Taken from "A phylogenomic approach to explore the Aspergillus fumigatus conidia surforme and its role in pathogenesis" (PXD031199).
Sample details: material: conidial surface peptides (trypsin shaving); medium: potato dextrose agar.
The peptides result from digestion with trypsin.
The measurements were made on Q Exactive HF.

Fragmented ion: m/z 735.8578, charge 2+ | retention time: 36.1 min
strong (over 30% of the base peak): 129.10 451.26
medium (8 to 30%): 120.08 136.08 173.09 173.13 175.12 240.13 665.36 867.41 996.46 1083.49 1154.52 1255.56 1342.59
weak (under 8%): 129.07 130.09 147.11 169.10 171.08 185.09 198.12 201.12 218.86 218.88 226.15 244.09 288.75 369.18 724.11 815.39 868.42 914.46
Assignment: KSTASESDVDYLR
Estimated confidence: very high, 99%
Next best: none found
Modified residues: none | Error: +0.8 ppm | Explained intensity: 44% | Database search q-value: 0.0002
Ion assignments:
- immonium Y, 136.08
- int(TA), 173.09
- y1, 175.12
- b2-H2O, 198.12
- y3, 451.26
- y5, 665.36
- y7, 867.41
- y8, 996.46
- y9, 1083.49
- y10, 1154.52
- y11, 1255.56
- y12, 1342.59